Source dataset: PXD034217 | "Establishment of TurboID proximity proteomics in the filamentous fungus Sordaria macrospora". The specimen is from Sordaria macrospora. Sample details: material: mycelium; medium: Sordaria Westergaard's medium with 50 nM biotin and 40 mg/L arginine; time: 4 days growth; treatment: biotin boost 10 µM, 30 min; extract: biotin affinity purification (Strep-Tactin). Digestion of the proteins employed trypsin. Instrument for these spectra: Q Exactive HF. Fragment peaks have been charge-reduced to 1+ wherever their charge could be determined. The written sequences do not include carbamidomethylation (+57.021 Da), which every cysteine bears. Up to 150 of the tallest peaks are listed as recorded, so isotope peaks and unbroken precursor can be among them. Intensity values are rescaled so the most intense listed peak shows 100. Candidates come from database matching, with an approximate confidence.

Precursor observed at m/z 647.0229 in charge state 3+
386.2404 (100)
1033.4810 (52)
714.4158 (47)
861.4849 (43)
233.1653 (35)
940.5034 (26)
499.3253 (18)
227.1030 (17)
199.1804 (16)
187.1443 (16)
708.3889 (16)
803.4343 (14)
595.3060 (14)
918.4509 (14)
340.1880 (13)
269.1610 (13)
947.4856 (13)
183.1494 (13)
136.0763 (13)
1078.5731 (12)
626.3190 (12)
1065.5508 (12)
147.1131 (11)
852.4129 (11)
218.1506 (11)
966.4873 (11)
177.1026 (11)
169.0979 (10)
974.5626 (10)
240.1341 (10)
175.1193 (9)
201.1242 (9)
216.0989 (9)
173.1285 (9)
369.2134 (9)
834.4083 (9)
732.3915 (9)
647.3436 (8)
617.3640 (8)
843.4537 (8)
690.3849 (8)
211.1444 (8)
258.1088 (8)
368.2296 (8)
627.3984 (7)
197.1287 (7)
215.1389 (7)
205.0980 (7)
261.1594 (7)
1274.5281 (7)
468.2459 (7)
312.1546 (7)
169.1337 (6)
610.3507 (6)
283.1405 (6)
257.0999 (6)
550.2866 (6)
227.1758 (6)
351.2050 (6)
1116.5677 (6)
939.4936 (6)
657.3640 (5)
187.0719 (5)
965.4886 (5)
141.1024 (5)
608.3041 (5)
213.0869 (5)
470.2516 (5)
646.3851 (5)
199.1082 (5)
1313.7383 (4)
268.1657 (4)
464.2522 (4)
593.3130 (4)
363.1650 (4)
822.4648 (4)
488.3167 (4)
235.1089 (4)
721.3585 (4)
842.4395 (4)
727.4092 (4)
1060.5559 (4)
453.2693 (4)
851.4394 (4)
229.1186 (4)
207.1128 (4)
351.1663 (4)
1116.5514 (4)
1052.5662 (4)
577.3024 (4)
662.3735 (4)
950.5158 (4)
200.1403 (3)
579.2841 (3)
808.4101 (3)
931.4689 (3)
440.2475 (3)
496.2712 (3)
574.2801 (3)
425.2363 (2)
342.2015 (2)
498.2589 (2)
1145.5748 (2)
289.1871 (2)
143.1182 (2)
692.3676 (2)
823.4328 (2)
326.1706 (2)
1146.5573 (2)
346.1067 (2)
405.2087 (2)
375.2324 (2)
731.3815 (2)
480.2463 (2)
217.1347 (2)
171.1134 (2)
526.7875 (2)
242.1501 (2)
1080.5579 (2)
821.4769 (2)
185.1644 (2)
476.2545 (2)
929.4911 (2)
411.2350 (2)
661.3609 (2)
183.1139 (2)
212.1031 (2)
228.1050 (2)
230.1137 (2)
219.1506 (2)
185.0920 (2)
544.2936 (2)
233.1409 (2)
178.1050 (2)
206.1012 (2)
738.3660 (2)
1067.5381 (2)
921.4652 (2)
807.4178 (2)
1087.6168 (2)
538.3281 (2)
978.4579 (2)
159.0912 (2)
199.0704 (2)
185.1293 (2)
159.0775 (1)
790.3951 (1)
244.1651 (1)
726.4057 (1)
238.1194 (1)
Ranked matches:
1. AGEPIGTPELLFSQIPAAK (almost certain, 99%)
PTMs: none
Formula: C89H143N21O27
Calculated mass: 1938.0462 Da
Error: +0.3 ppm
Backbone bonds with an ion: 12 of 18
Fragment assignments: [(147.11, "y1"), (200.14, "y2-18"), (201.12, "y2-17"), (218.15, "y2"), (230.11, "a3"), (240.13, "internal PAA"), (258.11, "b3"), (268.17, "internal PIG"), (289.19, "y3"), (340.19, "internal EPI"), (363.17, "internal FSQ"), (368.23, "y4-18"), (369.21, "y4-17"), (386.24, "y4"), (440.25, "a5"), (453.27, "internal PELL"), (468.25, "b5"), (476.25, "internal LFSQ"), (499.33, "y5"), (595.31, "internal PIGTPE"), (608.30, "b7-18"), (610.35, "y6-17"), (626.32, "b7"), (714.42, "y7"), (727.41, "y14-18^2"), (834.41, "b9-18"), (852.41, "b9"), (861.48, "y8"), (947.49, "b10-18"), (965.49, "b10"), (974.56, "y9"), (1078.57, "b11"), (1313.74, "y12")]